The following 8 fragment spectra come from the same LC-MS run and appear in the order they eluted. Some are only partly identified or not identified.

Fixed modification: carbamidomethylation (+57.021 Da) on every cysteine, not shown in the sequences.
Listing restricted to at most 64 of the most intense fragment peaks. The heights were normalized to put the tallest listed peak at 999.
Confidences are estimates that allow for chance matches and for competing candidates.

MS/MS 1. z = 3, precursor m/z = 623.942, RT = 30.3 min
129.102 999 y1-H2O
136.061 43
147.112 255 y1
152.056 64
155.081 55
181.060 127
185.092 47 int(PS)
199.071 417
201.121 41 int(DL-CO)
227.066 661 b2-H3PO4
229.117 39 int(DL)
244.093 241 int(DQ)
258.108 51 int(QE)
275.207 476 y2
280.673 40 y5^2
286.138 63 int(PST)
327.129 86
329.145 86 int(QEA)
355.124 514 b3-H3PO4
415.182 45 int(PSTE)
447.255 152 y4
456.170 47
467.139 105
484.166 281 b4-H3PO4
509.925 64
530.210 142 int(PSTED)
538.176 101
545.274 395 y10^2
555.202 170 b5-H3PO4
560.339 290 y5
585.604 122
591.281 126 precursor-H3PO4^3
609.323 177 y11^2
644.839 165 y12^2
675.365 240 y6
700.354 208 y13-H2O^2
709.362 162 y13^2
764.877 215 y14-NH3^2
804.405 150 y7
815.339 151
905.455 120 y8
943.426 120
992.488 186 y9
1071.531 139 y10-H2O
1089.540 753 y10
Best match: (ac)-S(ph)DQEAKPSTEDLGDKK
Probability: 0.99
Mods: acetylation on the N-terminus and phosphorylation on S1; Taxon: Homo sapiens

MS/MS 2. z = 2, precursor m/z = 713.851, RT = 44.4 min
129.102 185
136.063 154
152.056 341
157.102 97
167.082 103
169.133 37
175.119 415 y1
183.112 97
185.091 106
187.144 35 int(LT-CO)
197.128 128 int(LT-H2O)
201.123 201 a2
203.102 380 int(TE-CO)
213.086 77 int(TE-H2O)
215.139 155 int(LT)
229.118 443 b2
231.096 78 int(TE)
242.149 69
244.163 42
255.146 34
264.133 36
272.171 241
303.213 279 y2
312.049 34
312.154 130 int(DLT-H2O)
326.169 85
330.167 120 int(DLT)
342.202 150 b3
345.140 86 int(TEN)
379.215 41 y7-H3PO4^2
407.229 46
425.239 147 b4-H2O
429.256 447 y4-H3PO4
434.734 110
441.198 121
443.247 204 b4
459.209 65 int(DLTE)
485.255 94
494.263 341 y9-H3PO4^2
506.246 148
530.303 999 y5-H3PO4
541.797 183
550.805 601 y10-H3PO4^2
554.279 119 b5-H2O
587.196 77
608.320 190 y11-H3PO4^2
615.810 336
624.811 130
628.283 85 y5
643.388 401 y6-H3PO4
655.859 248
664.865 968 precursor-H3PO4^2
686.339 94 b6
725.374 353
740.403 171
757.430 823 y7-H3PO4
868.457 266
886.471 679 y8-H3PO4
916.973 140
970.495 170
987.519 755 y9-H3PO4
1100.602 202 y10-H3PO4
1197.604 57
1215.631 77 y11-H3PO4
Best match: LDLTENLTGS(ph)KR
Probability: 0.98
Mods: phosphorylation on S10; Taxon: Homo sapiens

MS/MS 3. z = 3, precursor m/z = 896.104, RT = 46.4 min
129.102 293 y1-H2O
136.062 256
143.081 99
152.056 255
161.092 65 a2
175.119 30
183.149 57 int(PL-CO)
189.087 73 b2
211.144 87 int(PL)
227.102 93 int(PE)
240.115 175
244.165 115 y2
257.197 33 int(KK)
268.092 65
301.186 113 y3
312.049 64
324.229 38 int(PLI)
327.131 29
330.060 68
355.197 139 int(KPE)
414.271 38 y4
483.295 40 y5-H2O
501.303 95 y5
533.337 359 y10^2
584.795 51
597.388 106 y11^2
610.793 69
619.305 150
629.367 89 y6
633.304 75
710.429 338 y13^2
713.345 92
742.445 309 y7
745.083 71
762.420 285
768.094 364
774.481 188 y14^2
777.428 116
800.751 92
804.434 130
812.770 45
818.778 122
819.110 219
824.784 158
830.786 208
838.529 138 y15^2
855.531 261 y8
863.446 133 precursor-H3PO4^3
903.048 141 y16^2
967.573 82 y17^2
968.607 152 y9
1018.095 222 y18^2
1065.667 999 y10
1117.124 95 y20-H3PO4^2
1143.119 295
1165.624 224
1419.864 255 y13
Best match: TSS(ph)S(ph)ETEEKKPEKPLILQSLGPK
Probability: 0.75
Other possibilities: T(ph)SSS(ph)ETEEKKPEKPLILQSLGPK, probability 0.10; TS(ph)SS(ph)ETEEKKPEKPLILQSLGPK, probability 0.05
Taxon: Homo sapiens

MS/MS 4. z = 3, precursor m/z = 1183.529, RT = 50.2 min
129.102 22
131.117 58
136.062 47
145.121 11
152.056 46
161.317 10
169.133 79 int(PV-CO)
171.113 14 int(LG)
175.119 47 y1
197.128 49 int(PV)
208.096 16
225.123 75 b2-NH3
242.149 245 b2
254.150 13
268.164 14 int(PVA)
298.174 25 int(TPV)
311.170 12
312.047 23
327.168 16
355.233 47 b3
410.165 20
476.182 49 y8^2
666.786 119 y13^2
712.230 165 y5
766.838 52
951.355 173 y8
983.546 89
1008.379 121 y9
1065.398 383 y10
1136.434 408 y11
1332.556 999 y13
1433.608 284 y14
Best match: LQLGTSQEGQGQTAS(ph)HGELLTPVAGGPAAGCCCR
Probability: 0.30
Other possibilities: LQLGTS(ph)QEGQGQTASHGELLTPVAGGPAAGCCCR, probability 0.30; LQLGT(ph)SQEGQGQTASHGELLTPVAGGPAAGCCCR, probability 0.15; LQLGTSQEGQGQT(ph)ASHGELLTPVAGGPAAGCCCR, probability 0.15
Taxon: Homo sapiens

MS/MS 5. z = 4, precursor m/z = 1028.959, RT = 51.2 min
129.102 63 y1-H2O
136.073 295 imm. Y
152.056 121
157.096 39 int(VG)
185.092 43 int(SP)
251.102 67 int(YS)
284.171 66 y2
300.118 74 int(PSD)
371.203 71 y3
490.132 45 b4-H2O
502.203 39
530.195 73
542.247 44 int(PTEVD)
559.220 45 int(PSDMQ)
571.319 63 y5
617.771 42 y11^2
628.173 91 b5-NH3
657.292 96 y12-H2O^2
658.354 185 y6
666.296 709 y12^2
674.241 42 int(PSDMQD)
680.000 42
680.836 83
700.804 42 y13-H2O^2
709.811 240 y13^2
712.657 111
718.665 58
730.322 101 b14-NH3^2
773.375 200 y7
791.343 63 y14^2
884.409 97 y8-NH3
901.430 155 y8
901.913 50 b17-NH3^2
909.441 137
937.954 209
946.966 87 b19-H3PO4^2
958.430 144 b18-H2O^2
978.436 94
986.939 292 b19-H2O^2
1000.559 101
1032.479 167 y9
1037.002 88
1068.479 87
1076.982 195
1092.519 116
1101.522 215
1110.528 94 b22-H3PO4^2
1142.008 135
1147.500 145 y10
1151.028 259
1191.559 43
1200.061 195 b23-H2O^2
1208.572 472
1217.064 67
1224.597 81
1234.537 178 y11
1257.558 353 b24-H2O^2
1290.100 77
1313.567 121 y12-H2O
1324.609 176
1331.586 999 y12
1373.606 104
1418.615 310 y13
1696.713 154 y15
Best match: QS(ph)PDHPTVGAGVLHITENGPTEVDYSPSDMQDSSLSHK
Probability: 0.90
Mods: phosphorylation on S2; Taxon: Homo sapiens

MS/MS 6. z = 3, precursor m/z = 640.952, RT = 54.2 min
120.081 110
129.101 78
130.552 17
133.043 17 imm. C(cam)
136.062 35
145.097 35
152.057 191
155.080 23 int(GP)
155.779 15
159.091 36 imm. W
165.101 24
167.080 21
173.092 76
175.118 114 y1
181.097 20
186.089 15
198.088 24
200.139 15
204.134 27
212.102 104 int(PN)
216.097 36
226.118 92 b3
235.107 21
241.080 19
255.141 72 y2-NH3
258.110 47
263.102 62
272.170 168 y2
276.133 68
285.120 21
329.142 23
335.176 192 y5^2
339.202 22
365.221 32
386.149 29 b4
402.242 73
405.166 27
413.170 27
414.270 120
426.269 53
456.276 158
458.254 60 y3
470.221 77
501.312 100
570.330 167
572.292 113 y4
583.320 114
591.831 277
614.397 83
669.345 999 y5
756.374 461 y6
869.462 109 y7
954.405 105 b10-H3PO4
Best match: AGPCSLS(ph)QGNLSPNWPR
Probability: 0.65
Other possibilities: AGPCS(ph)LSQGNLSPNWPR, probability 0.30
Taxon: Homo sapiens

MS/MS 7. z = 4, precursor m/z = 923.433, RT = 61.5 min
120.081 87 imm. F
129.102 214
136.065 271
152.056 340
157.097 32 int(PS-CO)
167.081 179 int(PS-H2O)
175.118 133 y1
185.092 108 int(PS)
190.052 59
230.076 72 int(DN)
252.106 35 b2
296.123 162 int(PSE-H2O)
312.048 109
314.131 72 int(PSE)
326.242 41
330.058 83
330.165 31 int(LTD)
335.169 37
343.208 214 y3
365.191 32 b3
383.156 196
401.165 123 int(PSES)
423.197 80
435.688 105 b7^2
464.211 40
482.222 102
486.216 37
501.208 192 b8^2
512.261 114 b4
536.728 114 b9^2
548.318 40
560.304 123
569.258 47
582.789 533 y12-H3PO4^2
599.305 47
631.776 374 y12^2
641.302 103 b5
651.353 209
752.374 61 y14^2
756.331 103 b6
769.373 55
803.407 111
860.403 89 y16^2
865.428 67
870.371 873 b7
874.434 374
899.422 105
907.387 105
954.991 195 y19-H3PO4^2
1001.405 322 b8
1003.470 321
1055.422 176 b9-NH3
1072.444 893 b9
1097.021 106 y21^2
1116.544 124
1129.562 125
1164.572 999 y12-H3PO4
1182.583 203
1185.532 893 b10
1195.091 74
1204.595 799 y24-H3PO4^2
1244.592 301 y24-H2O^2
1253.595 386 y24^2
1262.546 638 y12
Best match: HNLFEDNMALPSESVSSLTDLKPPTGSNQAS(ph)PAR
Probability: 0.85
Other possibilities: anything else, probability 0.15
Mods: phosphorylation on S31; Taxon: Homo sapiens

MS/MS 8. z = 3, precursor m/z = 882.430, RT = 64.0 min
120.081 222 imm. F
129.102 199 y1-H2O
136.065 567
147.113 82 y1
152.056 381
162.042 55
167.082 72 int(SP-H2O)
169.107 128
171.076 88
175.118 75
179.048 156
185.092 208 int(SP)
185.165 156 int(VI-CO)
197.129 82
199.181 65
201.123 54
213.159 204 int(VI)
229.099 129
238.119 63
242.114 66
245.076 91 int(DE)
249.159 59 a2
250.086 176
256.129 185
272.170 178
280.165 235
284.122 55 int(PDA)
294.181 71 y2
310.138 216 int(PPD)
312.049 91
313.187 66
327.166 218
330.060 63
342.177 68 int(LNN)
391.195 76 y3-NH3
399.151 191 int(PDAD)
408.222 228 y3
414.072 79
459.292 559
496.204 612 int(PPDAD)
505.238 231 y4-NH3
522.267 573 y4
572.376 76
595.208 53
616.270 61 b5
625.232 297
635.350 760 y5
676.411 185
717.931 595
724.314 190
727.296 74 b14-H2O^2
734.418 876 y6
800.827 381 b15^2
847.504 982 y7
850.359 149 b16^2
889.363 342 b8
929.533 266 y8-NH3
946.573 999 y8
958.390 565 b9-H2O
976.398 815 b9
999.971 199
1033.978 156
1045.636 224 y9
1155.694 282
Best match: IYSHDGTDSPPDADEVVIVLNNFK
Probability: 0.99
Mods: none; Taxon: Homo sapiens

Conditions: Organism of origin: Homo sapiens. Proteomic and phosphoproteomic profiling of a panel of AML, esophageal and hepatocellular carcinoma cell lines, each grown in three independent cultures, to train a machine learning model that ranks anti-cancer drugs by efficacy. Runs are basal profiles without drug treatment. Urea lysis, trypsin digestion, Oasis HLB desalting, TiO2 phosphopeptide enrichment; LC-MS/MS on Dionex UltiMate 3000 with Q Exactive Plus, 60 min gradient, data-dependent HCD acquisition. Recorded for this sample: material: cancer cell line. The proteins underwent trypsin digestion. The data come from Q Exactive Plus.